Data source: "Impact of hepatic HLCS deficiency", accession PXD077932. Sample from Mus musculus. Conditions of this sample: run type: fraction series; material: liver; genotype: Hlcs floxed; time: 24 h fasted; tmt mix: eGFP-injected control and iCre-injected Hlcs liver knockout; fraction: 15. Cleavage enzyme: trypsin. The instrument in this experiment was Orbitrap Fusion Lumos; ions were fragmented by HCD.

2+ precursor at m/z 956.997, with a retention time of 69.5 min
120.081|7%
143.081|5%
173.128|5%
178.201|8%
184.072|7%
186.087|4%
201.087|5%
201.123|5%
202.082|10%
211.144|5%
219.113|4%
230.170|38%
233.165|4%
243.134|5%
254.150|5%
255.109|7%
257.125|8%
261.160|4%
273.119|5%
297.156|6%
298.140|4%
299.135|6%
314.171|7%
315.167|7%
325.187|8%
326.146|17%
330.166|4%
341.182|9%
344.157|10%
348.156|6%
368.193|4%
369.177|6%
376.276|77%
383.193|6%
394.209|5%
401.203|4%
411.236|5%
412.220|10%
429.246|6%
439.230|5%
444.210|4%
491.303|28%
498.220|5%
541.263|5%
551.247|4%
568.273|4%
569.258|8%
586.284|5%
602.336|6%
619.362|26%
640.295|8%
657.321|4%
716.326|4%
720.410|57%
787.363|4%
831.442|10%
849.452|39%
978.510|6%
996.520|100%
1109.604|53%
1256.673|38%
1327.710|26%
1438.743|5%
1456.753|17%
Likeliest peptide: AANSLEAFIFETQDK[TMT6plex] (confidence 99%)
Monoisotopic mass: 1911.9781 Da
Share of listed intensity explained: 87%
Protein match: Hypoxia up-regulated protein 1 (Hyou1, Q9JKR6)
Protein positions: 739-753
Protein's organism: Mus musculus
Measured neutral mass: 1911.979 Da
Stretches of unproven order: none
Marked peaks:
- 996.520: y6+
- 376.276: y1+
- 720.410: y4+
- 1109.604: y7+
- 849.452: y5+
- 230.170: intact tag
- 1256.673: y8+
- 491.303: y2+
- 1327.710: y9+
- 619.362: y3+
- 1456.753: y10+
- 326.146: b4-H2O+
- 831.442: y5-H2O+
- 202.082: internal NS
- 344.157: b4+
- 257.125: b3+
- 569.258: b6-NH3+
- 640.295: b7-NH3+
- 120.081: immonium F
- 184.072: internal NS-H2O
- 314.171: internal LEA
- 255.109: internal ANS-H2O
- 315.167: internal NSL
- 602.336: y3-NH3+
- 297.156: internal NSL-H2O
- 348.156: internal EAF
- 978.510: y6-H2O+
- 201.123: internal SL
- 243.134: internal LE
- 439.230: b5-H2O+
- 273.119: internal ANS
- 143.081: b2+
- 1438.743: y10-H2O+
- 173.128: internal SL-CO
- 586.284: b6+
- 201.087: internal EA
- 401.203: internal SLEA
- 787.363: b8-NH3+
- 261.160: internal FI
- 330.166: internal SLE
- 186.087: internal AN
- 219.113: internal AF
- 657.321: b7+
- 444.210: internal NSLE
- 568.273: b6-H2O+
- 233.165: internal FI-CO